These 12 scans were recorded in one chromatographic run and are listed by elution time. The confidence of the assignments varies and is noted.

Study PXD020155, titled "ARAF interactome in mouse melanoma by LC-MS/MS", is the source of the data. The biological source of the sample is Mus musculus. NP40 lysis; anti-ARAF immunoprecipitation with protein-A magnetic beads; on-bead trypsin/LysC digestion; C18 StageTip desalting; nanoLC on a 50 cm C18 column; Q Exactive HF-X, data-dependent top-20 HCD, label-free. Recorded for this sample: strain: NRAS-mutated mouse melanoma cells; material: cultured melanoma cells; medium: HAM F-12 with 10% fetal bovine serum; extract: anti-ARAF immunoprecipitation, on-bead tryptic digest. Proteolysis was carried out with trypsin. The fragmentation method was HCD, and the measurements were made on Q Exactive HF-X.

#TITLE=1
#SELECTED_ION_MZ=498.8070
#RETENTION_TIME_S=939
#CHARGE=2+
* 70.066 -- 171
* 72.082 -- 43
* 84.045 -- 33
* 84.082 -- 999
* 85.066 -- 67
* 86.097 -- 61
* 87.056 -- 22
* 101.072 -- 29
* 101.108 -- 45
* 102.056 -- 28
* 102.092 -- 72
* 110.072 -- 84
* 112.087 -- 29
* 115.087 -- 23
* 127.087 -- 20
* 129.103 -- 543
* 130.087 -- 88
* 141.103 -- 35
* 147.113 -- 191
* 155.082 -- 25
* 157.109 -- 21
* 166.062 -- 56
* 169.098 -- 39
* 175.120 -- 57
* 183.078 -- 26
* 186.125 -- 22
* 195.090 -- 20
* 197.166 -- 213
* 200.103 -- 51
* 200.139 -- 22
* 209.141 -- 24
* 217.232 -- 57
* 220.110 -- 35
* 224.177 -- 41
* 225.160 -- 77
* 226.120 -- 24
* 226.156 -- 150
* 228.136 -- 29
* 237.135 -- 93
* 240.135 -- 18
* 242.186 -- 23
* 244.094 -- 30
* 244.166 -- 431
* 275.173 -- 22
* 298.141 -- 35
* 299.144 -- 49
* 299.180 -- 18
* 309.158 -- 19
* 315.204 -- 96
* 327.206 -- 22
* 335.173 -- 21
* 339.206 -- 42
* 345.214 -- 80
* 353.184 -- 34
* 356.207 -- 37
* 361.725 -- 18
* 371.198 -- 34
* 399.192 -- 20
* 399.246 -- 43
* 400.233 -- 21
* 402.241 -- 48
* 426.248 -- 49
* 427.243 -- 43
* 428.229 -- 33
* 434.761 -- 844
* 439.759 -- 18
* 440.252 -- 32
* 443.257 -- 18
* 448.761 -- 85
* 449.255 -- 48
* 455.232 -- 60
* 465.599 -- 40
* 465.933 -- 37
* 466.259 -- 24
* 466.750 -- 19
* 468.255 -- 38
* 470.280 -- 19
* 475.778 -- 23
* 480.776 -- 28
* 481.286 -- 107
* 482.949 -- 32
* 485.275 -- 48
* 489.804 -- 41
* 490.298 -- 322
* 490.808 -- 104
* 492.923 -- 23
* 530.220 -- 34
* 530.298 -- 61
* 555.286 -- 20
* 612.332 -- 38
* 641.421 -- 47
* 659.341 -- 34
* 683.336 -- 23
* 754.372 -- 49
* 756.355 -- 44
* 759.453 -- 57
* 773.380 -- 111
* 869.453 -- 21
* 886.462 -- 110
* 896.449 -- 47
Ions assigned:
| m/z | ion |
|---|---|
| 147.113 | y1 |
| 275.173 | y3 |
| 641.421 | y6 |
| 200.103 | b2 |
| 356.207 | b3 |
| 361.725 | b6(2+) |
| 129.103 | y1-18 |
| 130.087 | y1-17 |
| 200.139 | y2-18 |
| 183.078 | b2-17 |
| 489.804 | parent-18(2+) |
| 490.298 | parent-17(2+) |
| 70.066 | imm(P) |
| 84.045 | imm(Q-17) |
| 84.082 | imm(K-17) |
| 86.097 | imm(L/I) |
| 101.072 | imm(Q) |
| 101.108 | imm(K) |
| 112.087 | imm(R-17) |
Candidates, best first:
- AQRPLRGAK | fairly confident, 85%
- none of these | doubtful, 15%
Precursor mass error: +0.6 ppm; Organism: Mus musculus

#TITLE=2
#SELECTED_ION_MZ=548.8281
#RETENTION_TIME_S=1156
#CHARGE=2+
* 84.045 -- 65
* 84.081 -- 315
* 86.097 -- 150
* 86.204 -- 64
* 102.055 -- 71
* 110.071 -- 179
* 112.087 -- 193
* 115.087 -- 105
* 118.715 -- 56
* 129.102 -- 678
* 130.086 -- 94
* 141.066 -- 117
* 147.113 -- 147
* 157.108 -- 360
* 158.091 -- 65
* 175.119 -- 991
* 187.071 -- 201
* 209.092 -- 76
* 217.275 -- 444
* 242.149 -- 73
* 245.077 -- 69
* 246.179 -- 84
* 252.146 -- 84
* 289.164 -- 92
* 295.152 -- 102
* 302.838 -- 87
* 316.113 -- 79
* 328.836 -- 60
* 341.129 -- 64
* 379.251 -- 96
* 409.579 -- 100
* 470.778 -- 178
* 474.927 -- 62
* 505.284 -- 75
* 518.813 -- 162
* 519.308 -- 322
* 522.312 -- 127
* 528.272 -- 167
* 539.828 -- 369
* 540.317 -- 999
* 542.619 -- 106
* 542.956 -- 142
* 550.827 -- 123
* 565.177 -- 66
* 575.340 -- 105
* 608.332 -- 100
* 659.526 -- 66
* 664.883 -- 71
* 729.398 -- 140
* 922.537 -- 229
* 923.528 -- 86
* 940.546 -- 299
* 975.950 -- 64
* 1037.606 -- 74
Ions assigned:
| m/z | ion |
|---|---|
| 175.119 | y1 |
| 522.312 | y4 |
| 940.546 | y8 |
| 470.778 | y8(2+) |
| 575.340 | b5 |
| 922.537 | b8 |
| 157.108 | y1-18 |
| 158.091 | y1-17 |
| 295.152 | y2-17 |
| 505.284 | y4-17 |
| 923.528 | y8-17 |
| 540.317 | parent-17(2+) |
| 86.097 | imm(L/I) |
| 110.071 | imm(H) |
| 112.087 | imm(R-17) |
Candidates, best first:
- RPALHPLHR | fairly confident, 85%
- none of these | doubtful, 15%
Precursor mass error: +0.2 ppm; Organism: Mus musculus

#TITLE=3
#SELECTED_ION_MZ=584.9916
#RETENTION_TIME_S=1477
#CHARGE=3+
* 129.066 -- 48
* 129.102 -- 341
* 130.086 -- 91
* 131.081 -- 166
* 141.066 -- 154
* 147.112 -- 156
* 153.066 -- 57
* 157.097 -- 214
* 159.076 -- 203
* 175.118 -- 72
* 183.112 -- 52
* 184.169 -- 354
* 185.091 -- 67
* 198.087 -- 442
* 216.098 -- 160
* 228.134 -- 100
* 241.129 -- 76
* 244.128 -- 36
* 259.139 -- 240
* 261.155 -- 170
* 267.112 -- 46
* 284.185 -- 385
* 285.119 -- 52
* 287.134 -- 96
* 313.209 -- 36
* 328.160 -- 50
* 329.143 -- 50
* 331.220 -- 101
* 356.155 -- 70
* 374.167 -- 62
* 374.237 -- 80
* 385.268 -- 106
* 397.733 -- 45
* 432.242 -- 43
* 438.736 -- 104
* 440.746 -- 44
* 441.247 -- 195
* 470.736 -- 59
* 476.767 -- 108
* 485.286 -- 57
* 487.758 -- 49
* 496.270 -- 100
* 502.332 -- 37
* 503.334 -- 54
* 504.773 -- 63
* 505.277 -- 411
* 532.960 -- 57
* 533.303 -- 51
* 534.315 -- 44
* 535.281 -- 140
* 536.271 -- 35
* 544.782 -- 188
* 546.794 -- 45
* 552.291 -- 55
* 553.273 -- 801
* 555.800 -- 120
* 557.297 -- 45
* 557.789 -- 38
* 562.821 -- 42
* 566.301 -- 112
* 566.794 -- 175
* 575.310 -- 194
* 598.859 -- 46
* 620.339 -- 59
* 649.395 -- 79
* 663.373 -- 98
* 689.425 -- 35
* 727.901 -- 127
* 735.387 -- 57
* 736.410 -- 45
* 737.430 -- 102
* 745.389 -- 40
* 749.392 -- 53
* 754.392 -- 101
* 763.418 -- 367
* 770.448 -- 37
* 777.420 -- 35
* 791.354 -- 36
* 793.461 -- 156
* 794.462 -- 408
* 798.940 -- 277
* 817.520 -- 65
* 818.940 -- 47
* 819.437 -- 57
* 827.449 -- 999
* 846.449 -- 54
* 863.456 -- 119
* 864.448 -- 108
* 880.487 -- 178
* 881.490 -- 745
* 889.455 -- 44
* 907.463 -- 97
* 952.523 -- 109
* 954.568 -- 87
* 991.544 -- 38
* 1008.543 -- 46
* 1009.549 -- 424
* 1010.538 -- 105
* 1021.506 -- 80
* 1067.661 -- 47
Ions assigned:
| m/z | ion |
|---|---|
| 147.112 | y1 |
| 689.425 | y6 |
| 817.520 | y7 |
| 954.568 | y8 |
| 1067.661 | y9 |
| 598.859 | y10(2+) |
| 663.373 | y11(2+) |
| 727.901 | y12(2+) |
| 763.418 | y13(2+) |
| 798.940 | y14(2+) |
| 532.960 | y14(3+) |
| 827.449 | y15(2+) |
| 157.097 | b2 |
| 228.134 | b3 |
| 754.392 | b14(2+) |
| 130.086 | y1-17 |
| 818.940 | y15-17(2+) |
| 745.389 | b14-18(2+) |
| 129.102 | a2 |
| 329.143 | int GAAE |
| 819.437 | y15-17(2+) isotope |
Candidates, best first:
- VGAAEEELHKSRVTVK | confident, 99%
Precursor mass error: -0.0 ppm; Organism: Mus musculus

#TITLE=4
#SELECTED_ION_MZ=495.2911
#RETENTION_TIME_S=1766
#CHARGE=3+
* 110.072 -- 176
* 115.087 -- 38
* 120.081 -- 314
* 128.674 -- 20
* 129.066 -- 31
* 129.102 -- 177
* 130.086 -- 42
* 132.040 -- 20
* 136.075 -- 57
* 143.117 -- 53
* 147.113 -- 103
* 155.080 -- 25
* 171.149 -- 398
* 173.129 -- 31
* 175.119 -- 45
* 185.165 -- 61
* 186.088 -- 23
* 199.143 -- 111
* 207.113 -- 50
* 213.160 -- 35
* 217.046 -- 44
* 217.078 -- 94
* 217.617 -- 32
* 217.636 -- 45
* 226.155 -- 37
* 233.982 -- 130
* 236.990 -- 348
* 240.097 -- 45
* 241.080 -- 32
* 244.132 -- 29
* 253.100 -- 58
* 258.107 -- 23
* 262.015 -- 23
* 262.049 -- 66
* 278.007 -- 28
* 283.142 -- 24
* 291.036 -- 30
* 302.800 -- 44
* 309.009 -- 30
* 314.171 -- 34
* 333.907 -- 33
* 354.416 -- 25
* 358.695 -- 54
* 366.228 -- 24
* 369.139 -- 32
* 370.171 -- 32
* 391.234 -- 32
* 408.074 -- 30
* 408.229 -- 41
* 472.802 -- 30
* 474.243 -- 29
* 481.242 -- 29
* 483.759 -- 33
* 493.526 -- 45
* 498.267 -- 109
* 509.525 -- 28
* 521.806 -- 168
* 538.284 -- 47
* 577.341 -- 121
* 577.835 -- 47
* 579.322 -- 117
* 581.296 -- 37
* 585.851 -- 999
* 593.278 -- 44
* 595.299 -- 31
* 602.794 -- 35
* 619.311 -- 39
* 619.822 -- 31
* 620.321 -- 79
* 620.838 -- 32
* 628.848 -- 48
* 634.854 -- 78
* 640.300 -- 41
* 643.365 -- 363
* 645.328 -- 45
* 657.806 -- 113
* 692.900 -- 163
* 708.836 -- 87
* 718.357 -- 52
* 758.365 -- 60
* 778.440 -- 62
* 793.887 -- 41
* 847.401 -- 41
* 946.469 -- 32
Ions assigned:
| m/z | ion |
|---|---|
| 147.113 | y1 |
| 472.802 | y8(2+) |
| 585.851 | y10(2+) |
| 643.365 | y11(2+) |
| 692.900 | y12(2+) |
| 199.143 | b2 |
| 314.171 | b3 |
| 129.102 | y1-18 |
| 130.086 | y1-17 |
| 577.341 | y10-17(2+) |
| 634.854 | y11-17(2+) |
| 171.149 | a2 |
Candidates, best first:
- VVDPETGRTRLIK | fairly confident, 90%
Precursor mass error: -0.2 ppm; Organism: Mus musculus

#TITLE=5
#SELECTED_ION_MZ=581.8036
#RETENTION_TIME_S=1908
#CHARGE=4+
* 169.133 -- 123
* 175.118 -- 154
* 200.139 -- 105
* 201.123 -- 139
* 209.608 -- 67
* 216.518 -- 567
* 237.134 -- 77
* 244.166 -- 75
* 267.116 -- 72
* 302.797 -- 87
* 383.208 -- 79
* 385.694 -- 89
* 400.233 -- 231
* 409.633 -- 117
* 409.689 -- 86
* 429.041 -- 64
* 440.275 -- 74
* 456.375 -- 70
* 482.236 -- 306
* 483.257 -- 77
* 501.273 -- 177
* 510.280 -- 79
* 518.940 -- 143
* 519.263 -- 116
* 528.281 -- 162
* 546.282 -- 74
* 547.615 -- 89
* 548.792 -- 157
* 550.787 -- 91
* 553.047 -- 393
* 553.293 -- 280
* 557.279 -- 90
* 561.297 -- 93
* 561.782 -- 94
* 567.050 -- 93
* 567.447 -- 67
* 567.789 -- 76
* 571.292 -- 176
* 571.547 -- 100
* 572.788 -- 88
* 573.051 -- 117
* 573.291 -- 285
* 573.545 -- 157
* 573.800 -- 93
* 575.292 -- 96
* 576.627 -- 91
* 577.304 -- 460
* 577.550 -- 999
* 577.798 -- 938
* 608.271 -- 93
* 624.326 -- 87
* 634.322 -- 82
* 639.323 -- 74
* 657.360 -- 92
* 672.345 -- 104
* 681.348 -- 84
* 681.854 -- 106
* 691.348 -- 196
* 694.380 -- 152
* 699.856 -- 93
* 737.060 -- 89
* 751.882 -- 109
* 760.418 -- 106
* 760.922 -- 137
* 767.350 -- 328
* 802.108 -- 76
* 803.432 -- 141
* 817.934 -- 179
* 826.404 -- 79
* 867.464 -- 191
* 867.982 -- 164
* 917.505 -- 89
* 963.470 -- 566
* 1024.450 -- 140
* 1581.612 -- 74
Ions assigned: -
Candidates, best first: unassigned

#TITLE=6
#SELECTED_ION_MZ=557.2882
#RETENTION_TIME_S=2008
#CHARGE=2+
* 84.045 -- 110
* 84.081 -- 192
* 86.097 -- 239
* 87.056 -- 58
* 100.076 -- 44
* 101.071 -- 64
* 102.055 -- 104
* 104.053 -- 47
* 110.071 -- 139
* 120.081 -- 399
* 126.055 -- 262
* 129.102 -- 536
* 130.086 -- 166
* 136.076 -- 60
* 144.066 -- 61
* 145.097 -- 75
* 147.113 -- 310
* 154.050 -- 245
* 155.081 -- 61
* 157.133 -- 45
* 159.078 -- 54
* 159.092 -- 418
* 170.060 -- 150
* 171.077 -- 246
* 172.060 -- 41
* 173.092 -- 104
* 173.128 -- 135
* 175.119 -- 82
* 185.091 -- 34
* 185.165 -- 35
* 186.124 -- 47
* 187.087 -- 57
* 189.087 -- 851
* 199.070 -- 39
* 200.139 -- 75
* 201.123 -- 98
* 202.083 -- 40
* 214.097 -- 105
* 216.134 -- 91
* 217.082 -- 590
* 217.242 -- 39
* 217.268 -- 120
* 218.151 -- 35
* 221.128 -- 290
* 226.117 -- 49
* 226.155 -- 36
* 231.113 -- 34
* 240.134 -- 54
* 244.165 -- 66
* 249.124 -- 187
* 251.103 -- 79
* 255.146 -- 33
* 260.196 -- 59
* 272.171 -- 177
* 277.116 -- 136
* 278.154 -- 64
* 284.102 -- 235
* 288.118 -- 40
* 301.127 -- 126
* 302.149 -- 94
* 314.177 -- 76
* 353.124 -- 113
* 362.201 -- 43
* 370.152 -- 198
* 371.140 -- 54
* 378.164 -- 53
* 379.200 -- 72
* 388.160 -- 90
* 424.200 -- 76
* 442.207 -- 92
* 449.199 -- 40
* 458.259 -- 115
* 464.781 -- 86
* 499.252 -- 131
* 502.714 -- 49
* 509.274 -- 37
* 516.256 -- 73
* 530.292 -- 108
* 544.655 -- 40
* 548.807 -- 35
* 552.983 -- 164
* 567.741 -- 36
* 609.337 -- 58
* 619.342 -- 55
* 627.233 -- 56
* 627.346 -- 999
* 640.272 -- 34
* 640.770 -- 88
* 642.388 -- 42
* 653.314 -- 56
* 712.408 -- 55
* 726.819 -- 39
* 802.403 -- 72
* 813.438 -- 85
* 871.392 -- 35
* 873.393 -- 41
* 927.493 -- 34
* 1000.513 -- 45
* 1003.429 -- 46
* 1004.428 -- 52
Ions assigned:
| m/z | ion |
|---|---|
| 147.113 | y1 |
| 362.201 | y4 |
| 530.292 | y6 |
| 627.346 | y7 |
| 314.177 | y7(2+) |
| 813.438 | y9 |
| 927.493 | y10 |
| 301.127 | b2 |
| 388.160 | b3 |
| 129.102 | y1-18 |
| 130.086 | y1-17 |
| 186.124 | y2-18 |
| 609.337 | y7-18 |
| 284.102 | b2-17 |
| 370.152 | b3-18 |
| 371.140 | b3-17 |
| 84.081 | imm(K-17) |
| 87.056 | imm(N) |
| 159.092 | imm(W) |
Candidates, best first:
- WNSVPPASAGK | confident, 99%
Precursor mass error: +0.3 ppm; Organism: Mus musculus
Likely co-fragmented peptide: SEATFEMSMHHTMK, charge 3, m/z 556.24; its peaks: b2 217.082, y2 278.154, b3 288.118, y3 379.200, y4 516.256, y5 653.314, y7 871.392

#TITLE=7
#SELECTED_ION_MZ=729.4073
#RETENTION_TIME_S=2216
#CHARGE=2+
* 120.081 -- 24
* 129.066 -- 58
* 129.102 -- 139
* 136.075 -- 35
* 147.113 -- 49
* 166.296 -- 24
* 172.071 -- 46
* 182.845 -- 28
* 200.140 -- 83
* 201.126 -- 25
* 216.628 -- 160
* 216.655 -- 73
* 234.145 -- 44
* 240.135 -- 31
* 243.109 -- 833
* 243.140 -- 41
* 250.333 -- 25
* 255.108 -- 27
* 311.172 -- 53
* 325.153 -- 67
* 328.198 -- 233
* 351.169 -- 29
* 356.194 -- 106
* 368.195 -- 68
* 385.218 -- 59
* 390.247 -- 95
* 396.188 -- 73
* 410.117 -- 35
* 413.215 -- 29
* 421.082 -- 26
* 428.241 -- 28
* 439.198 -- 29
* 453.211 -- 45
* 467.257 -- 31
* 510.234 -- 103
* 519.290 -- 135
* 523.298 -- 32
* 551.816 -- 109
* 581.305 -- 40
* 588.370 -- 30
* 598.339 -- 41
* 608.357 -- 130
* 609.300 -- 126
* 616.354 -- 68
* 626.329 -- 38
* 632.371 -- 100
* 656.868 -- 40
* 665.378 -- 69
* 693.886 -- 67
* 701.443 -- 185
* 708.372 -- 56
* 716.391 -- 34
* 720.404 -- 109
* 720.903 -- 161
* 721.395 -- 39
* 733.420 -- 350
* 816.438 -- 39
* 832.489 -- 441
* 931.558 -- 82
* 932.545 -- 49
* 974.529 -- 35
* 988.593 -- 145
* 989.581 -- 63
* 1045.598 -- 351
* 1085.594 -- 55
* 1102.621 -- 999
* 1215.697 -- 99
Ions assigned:
| m/z | ion |
|---|---|
| 147.113 | y1 |
| 234.145 | y2 |
| 390.247 | y3 |
| 519.290 | y4 |
| 632.371 | y5 |
| 733.420 | y6 |
| 832.489 | y7 |
| 931.558 | y8 |
| 1045.598 | y10 |
| 523.298 | y10(2+) |
| 1102.621 | y11 |
| 551.816 | y11(2+) |
| 1215.697 | y12 |
| 608.357 | y12(2+) |
| 665.378 | y13(2+) |
| 693.886 | y14(2+) |
| 129.066 | b2 |
| 243.109 | b3 |
| 356.194 | b4 |
| 413.215 | b5 |
| 626.329 | b8 |
| 129.102 | y1-18 |
| 716.391 | y6-17 |
| 1085.594 | y11-17 |
| 656.868 | y13-17(2+) |
| 396.188 | b5-17 |
| 453.211 | b6-17 |
| 510.234 | b7-17 |
| 609.300 | b8-17 |
| 708.372 | b9-17 |
| 328.198 | a4 |
| 385.218 | a5 |
| 720.404 | parent-18(2+) |
| 172.071 | int GN |
| 201.126 | int VT |
| 720.903 | parent-18(2+) isotope |
Candidates, best first:
- AGNLGGGVVTIERSK | confident, 99%
Precursor mass error: +0.2 ppm; Organism: Mus musculus

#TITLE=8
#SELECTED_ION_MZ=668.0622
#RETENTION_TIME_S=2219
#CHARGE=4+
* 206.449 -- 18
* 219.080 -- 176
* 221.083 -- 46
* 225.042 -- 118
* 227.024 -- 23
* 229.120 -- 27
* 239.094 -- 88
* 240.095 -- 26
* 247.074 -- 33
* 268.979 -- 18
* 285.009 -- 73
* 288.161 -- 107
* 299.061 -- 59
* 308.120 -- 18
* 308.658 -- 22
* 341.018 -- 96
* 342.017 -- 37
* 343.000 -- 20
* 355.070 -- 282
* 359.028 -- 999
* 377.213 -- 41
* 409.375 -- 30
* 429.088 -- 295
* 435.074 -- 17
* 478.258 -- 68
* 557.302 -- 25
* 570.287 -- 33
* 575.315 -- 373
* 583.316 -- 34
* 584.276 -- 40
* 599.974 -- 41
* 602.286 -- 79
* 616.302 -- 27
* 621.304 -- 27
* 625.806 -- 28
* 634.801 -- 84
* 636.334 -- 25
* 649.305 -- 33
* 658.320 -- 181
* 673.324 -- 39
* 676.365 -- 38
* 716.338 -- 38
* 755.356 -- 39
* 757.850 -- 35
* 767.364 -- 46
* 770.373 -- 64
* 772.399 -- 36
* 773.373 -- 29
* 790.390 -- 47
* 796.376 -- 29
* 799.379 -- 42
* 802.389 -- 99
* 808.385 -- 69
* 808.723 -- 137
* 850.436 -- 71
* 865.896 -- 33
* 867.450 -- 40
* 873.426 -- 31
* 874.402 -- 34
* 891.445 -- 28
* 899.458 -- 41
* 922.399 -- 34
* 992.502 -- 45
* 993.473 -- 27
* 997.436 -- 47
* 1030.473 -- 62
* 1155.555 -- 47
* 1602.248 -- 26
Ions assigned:
| m/z | ion |
|---|---|
| 377.213 | y3 |
| 478.258 | y4 |
| 575.315 | y5 |
| 288.161 | y5(2+) |
| 676.365 | y6 |
| 790.390 | y7 |
| 891.445 | y8 |
| 992.502 | y9 |
| 1155.555 | y10 |
| 808.385 | y21(3+) |
| 247.074 | b2 |
| 757.850 | b13(2+) |
| 997.436 | b17(2+) |
| 557.302 | y5-18 |
| 772.399 | y7-18 |
| 773.373 | y7-17 |
| 873.426 | y8-18 |
| 770.373 | y13-17(2+) |
| 219.080 | a2 |
| 808.723 | y21(3+) isotope |
Candidates, best first:
- DMPTGRQPETYHTYTTNTPTTTR | fairly confident, 90%
Precursor mass error: +0.4 ppm; Organism: Mus musculus

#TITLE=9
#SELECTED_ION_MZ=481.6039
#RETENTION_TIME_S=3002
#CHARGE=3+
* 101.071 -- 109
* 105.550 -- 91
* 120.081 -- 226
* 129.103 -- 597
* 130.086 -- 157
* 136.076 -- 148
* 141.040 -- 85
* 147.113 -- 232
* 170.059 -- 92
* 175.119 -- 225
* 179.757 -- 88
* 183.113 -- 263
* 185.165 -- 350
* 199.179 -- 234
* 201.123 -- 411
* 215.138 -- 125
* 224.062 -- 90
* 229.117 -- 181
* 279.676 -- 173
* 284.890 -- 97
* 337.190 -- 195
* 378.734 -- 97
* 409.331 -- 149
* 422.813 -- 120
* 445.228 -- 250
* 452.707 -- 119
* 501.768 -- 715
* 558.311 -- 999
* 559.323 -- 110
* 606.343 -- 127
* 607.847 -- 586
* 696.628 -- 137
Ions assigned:
| m/z | ion |
|---|---|
| 175.119 | y1 |
| 279.676 | y4(2+) |
| 337.190 | y5(2+) |
| 445.228 | y7(2+) |
| 501.768 | y8(2+) |
| 558.311 | y9(2+) |
| 607.847 | y10(2+) |
| 229.117 | b2 |
| 201.123 | a2 |
| 215.138 | int LT |
Candidates, best first:
- EVVLLTDDRNLR | confident, 99%
Precursor mass error: +0.7 ppm; Organism: Mus musculus

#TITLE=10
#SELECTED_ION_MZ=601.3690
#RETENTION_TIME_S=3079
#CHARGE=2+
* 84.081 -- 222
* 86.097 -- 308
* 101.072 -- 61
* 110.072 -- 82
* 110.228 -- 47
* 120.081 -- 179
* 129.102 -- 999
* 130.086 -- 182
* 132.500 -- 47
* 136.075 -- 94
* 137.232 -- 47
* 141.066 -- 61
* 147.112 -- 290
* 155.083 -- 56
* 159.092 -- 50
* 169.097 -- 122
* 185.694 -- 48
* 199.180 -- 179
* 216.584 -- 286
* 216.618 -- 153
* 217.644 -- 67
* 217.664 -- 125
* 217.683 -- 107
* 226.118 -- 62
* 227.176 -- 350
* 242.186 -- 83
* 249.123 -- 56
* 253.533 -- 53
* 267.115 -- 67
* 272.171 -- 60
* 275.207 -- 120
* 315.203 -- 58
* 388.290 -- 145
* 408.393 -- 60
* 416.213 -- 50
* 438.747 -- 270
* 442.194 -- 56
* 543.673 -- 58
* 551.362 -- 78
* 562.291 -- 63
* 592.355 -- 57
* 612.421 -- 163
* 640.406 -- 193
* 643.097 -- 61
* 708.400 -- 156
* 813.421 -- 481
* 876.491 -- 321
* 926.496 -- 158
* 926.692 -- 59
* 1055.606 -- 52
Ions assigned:
| m/z | ion |
|---|---|
| 147.112 | y1 |
| 315.203 | y3 |
| 708.400 | y8 |
| 876.491 | y10 |
| 438.747 | y10(2+) |
| 227.176 | b2 |
| 551.362 | b6 |
| 1055.606 | b12 |
| 129.102 | y1-18 |
| 130.086 | y1-17 |
| 199.180 | a2 |
| 592.355 | parent-18(2+) |
| 226.118 | int PAG |
| 84.081 | imm(K-17) |
| 86.097 | imm(L/I) |
Candidates, best first:
- LLVPAGPAPAPAK | leaning, 80%
- none of these | doubtful, 20%

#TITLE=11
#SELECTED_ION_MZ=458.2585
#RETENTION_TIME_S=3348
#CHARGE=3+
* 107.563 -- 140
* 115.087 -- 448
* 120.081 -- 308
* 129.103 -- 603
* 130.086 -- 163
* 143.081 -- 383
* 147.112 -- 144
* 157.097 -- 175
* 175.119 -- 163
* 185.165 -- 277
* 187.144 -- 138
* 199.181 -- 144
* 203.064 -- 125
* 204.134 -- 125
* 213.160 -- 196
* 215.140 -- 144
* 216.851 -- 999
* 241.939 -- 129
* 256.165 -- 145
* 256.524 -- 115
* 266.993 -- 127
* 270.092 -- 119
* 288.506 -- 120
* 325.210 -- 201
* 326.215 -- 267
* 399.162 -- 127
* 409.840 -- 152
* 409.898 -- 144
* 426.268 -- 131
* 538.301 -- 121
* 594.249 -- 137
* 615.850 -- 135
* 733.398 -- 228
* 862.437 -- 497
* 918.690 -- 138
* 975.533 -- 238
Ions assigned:
| m/z | ion |
|---|---|
| 147.112 | y1 |
| 204.134 | y2 |
| 733.398 | y6 |
| 862.437 | y7 |
| 975.533 | y8 |
| 615.850 | y11(2+) |
| 143.081 | b2 |
| 129.103 | y1-18 |
| 130.086 | y1-17 |
| 115.087 | a2 |
| 256.165 | int GVV |
Candidates, best first:
- AAGVVLEMIREGK | confident, 99%
Precursor mass error: -0.5 ppm; Organism: Mus musculus

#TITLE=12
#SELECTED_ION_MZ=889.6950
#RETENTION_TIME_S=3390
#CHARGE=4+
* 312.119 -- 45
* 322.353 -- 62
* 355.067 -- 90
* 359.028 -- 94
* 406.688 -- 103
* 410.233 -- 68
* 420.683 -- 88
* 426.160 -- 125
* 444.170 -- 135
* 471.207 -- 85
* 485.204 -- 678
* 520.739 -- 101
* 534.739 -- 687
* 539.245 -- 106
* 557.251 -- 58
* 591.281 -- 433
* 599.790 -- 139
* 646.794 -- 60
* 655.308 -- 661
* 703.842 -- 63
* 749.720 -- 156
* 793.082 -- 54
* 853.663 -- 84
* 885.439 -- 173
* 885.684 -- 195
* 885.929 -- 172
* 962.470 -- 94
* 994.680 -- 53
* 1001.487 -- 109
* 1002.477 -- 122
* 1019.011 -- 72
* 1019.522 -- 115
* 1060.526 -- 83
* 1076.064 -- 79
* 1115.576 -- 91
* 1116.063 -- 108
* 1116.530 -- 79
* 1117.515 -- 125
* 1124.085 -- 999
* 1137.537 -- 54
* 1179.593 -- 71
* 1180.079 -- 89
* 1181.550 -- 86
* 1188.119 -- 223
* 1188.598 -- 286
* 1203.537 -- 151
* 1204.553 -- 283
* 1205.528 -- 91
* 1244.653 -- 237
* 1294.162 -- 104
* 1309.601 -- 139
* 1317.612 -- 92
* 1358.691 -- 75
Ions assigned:
| m/z | ion |
|---|---|
| 962.470 | y18(2+) |
| 1019.011 | y19(2+) |
| 1124.085 | y21(2+) |
| 749.720 | y21(3+) |
| 1188.119 | y22(2+) |
| 1244.653 | y23(2+) |
| 1358.691 | y25(2+) |
| 420.683 | b7(2+) |
| 485.204 | b8(2+) |
| 534.739 | b9(2+) |
| 1181.550 | b10 |
| 591.281 | b10(2+) |
| 1309.601 | b11 |
| 655.308 | b11(2+) |
| 703.842 | b12(2+) |
| 1115.576 | y21-17(2+) |
| 1179.593 | y22-17(2+) |
| 646.794 | b11-17(2+) |
| 885.439 | parent-17(4+) |
| 885.684 | parent-17(4+) isotope |
| 885.929 | parent-17(4+) 2nd isotope |
Candidates, best first:
- REDQSSHEVLQPLLSSSEGRPFRLGTGANMEK | fairly confident, 90%
Precursor mass error: -0.8 ppm; Organism: Mus musculus